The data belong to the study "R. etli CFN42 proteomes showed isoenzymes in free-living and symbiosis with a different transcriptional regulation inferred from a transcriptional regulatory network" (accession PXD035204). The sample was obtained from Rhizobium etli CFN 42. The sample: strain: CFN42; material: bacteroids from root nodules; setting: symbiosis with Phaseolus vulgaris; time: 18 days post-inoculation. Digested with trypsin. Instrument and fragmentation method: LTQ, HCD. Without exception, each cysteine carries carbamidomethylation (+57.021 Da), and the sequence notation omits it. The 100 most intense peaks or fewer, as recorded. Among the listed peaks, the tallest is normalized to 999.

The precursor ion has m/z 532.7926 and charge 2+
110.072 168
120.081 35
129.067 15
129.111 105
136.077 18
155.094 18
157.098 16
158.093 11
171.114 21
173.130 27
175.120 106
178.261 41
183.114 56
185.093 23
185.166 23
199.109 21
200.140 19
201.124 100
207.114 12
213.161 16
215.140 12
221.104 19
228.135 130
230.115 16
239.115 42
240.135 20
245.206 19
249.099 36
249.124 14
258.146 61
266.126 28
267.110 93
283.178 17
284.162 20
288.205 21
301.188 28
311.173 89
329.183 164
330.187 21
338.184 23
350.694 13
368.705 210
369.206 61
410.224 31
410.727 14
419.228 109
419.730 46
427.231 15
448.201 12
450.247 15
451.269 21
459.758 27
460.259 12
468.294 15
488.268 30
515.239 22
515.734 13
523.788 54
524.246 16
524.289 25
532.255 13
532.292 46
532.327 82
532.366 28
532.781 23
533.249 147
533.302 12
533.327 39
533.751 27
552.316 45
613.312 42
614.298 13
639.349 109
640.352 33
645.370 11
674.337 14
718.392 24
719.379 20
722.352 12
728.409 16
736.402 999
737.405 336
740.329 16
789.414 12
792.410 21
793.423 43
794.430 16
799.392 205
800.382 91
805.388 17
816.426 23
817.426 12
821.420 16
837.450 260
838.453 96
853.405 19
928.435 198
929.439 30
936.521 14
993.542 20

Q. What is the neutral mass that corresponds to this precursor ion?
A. (m/z − 1.00728) × 2 = 1063.571 Da.

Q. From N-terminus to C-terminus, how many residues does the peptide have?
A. 10 amino acid residues.

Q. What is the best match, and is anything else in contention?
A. AGVTPSTIYR (99%)

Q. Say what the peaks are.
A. 736.402 -> y6, 737.405 -> y6 iso1, 837.450 -> y7, 368.705 -> y6^2, 329.183 -> b4, 228.135 -> b3, 639.349 -> y5, 419.228 -> y7^2, 175.120 -> y1, 201.124 -> VT internal, 838.453 -> y7 iso1, 311.173 -> b4-H2O, 369.206 -> y6^2 iso1, 258.146 -> GVT internal, 183.114 -> VT-H2O internal, 523.788 -> precursor-H2O^2, 419.730 -> y7^2 iso1, 552.316 -> y4, 640.352 -> y5 iso1, 410.224 -> y7-H2O^2, 488.268 -> y9-H2O^2, 301.188 -> a4, 459.758 -> y8-H2O^2, 173.130 -> VT-CO internal, 524.289 -> precursor-H2O^2 iso1, 718.392 -> y6-H2O, 185.093 -> PS internal, 338.184 -> y2, 330.187 -> b4 iso1, 451.269 -> y3, 199.109 -> TP internal, 171.114 -> TP-CO internal, 719.379 -> y6-NH3, 240.135 -> GVT-H2O internal, 993.542 -> y9, 200.140 -> a3, 136.077 -> imm Y, 157.098 -> GV internal, 129.067 -> b2, 410.727 -> y7-H2O^2 iso1, 936.521 -> y8, 460.259 -> y8-H2O^2 iso1, 215.140 -> TI internal, 158.093 -> y1-NH3